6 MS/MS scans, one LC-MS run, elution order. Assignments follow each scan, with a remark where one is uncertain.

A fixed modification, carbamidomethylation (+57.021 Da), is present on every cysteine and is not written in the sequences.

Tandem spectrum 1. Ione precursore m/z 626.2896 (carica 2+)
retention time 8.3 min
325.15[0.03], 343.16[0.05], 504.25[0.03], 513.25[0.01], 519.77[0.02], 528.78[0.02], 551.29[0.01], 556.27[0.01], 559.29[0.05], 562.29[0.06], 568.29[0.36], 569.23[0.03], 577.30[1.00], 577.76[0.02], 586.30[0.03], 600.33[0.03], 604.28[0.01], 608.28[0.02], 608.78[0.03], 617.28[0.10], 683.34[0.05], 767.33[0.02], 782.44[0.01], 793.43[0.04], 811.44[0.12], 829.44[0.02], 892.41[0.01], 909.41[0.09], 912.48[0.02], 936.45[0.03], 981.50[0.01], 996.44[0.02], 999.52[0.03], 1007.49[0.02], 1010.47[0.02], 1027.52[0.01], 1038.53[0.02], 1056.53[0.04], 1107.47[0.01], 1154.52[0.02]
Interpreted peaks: 569.23 -> y(5), 909.41 -> y(8) +PSR, 1010.47 -> y(9) +T, 1154.52 -> y(11) +GS, 577.76 -> y(11)(2+), 343.16 -> b(4), 683.34 -> b(7) +PSR, 811.44 -> y(8)-H3PO4, 892.41 -> y(8)-NH3, 912.48 -> y(9)-H3PO4, 999.52 -> y(10)-H3PO4, 1056.53 -> y(11)-H3PO4, 528.78 -> y(11)-H3PO4(2+), 325.15 -> b(4)-H2O, 936.45 -> b(10)-H3PO4, 1007.49 -> b(11)-H3PO4, 504.25 -> b(11)-H3PO4(2+), 577.30 -> p-H3PO4(2+), 617.28 -> p-H2O(2+)
Candidates:
#1 PGSTPSRPSS[+79.9663]AK (0.55)
#2 PGSTPSRPS[+79.9663]SAK (0.45)

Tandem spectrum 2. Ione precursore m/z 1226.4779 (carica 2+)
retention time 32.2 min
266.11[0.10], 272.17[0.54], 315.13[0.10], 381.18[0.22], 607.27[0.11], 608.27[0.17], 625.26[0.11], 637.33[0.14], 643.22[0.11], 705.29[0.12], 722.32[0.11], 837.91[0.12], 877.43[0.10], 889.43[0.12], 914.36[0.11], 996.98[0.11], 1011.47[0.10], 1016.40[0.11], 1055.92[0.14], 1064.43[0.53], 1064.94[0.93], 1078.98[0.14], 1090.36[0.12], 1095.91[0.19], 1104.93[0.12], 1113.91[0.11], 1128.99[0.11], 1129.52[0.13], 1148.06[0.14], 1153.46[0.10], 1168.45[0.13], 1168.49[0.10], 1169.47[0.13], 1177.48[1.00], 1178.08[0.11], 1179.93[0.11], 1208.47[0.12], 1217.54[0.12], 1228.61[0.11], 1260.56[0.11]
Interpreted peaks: 272.17 -> y(2) +PR, 637.33 -> y(5) +IHD, 1260.56 -> y(10), 877.43 -> y(7)-H2O, 1064.43 -> y(18)-H3PO4(2+), 1104.93 -> y(18)-NH3(2+), 607.27 -> b(6)-H3PO4, 1177.48 -> p-H3PO4(2+), 1064.94 -> y(18)-H3PO4(2+) 13C
Candidates:
#1 PEPVS[+79.9663]DNEEDSYDEEIHDPR (0.75)
#2 PEPVSDNEEDS[+79.9663]YDEEIHDPR (0.05)

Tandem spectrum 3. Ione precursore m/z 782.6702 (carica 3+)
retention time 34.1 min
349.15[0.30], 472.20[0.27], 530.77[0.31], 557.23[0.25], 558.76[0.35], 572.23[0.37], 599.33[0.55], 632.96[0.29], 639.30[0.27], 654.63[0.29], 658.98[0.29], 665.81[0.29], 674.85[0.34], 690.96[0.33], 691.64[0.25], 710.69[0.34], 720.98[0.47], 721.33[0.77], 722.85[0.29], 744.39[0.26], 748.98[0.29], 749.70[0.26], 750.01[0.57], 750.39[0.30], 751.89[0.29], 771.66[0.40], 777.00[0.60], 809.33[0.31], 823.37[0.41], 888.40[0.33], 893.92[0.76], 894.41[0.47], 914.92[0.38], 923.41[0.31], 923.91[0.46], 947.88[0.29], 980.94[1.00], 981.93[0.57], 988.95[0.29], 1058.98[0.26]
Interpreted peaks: 599.33 -> y(5), 558.76 -> y(9)(2+), 665.81 -> y(11)(2+) +VD, 823.37 -> y(14)(2+) +SDL, 923.41 -> y(16)(2+) +AE, 980.94 -> y(17)(2+) +D, 572.23 -> b(6), 750.01 -> p-H3PO4(3+), 777.00 -> p-NH3(3+), 923.91 -> y(16)(2+) 13C
Candidates:
#1 GEAQDAESDLVDGRHS[+79.9663]PPMVR (0.85)

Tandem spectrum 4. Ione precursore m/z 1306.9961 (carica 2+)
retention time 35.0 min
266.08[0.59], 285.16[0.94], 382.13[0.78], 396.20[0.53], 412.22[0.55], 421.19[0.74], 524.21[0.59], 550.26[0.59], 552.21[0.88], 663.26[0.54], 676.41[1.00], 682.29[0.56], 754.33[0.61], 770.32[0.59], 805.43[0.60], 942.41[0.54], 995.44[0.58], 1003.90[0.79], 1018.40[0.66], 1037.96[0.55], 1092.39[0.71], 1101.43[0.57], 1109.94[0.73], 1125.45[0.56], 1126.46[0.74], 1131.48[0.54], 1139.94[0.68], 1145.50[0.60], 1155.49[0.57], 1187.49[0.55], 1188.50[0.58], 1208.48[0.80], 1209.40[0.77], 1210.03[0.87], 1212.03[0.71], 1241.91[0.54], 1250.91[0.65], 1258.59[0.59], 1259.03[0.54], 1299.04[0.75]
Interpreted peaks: no ion series assigned
Candidates: unassigned

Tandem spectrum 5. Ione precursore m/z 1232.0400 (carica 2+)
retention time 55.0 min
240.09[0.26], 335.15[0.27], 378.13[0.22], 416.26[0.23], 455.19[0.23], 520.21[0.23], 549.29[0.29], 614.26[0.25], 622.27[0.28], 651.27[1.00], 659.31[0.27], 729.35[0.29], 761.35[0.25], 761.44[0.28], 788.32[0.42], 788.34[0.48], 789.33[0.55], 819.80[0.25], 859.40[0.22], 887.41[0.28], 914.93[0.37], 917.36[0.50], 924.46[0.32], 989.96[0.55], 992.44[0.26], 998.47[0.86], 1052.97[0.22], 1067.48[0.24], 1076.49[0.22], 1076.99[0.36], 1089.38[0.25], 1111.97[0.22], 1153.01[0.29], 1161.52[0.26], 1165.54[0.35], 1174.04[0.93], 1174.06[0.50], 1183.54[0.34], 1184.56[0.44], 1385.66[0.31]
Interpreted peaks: 335.15 -> y(2) +CR, 651.27 -> y(5) +CGV, 788.34 -> y(6) +H, 917.36 -> y(7) +E, 1385.66 -> y(11), 998.47 -> y(19)(2+), 989.96 -> y(19)-NH3(2+), 1076.49 -> y(21)-H3PO4(2+), 1076.99 -> y(21)-H3PO4(2+) 13C
Candidates:
#1 AAASS[+79.9663]PAGGGAEALELLEHCGVCR (0.65)
#2 AAAS[+79.9663]SPAGGGAEALELLEHCGVCR (0.25)

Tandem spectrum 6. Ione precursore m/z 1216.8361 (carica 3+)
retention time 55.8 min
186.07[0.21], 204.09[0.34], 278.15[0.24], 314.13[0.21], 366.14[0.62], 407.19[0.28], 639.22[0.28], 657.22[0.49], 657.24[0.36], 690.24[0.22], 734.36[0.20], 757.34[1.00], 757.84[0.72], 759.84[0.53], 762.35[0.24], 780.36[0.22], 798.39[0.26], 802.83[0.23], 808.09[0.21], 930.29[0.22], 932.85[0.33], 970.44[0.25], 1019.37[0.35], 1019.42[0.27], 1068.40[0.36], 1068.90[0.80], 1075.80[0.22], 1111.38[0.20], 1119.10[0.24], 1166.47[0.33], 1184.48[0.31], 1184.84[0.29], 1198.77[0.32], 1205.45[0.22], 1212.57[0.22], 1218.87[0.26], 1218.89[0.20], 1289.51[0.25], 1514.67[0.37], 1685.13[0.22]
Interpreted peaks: 278.15 -> y(2) +MK, 407.19 -> y(3) +E, 798.39 -> y(6) +PFF, 757.34 -> y(13)(2+), 762.35 -> b(6), 932.85 -> b(15)(2+), 1068.40 -> b(18)(2+) +GDV, 1166.47 -> b(20)(2+) +PV, 780.36 -> y(6)-H2O, 1019.42 -> b(18)-H3PO4(2+), 1068.90 -> b(18)(2+) 13C
Candidates:
#1 LERS[+79.9663]PVDES[+79.9663]GDEVQYGDVPVEN[+0.9840]GM[+15.9949]APFFEMK (0.35)
#2 LERS[+79.9663]PVDES[+79.9663]GDEVQYGDVPVENGM[+15.9949]APFFEMK via the M+1 peak (0.15)
#3 LERS[+79.9663]PVDESGDEVQY[+79.9663]GDVPVENGM[+15.9949]APFFEMK via the M+1 peak (0.05)

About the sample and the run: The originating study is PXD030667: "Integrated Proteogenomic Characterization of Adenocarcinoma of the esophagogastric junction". Source species: Homo sapiens. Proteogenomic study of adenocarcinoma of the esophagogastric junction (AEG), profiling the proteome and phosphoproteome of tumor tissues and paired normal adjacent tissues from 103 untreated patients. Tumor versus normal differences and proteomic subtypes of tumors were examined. Digestion was done with trypsin. The data come from autoflex.